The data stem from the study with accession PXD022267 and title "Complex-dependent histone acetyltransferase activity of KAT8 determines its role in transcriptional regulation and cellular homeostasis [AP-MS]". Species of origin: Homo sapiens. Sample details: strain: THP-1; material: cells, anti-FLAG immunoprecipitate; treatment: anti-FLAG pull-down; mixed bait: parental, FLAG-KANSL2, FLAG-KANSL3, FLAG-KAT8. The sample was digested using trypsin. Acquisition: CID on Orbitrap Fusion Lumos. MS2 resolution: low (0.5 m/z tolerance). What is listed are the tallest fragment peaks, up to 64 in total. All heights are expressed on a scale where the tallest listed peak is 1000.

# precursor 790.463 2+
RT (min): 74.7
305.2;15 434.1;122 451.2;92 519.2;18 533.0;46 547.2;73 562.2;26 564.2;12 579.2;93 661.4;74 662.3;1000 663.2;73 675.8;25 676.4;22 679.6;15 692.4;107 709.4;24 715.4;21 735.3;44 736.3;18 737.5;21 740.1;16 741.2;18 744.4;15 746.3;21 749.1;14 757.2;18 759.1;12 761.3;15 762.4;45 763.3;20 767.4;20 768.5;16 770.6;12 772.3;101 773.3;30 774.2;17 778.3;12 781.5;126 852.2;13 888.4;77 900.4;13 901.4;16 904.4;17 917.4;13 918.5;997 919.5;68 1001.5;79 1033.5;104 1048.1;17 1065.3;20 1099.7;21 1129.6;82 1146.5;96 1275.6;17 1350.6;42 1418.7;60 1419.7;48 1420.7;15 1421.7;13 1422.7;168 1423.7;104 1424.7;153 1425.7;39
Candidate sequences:
- (tmtpro)-ELDPEIQK(tmtpro) [tentative, 50%]
- (tmtpro)-EIDPEIQK(tmtpro) [tentative, 50%]
The sequence fits with Ile and with Leu.
Neutral mass: 1578.911 Da
Explained peaks under the best match: y1 +K(tmtpro) 451.2 | y2 +Q 579.2 | y3 +I 692.4 | y5 +PE 918.5 | y6 +D 1033.5 | y7 +L 1146.5 | b1 +(tmtpro)-E 434.1 | b2 +L 547.2 | b3 +D 662.3 | b5 +PE 888.4 | b6 +I 1001.5 | y2-NH3 562.2 | b7 or y7-NH3 1129.6 | prec-H2O++ 781.5 | b3 iso1 663.2 | y5 iso1 919.5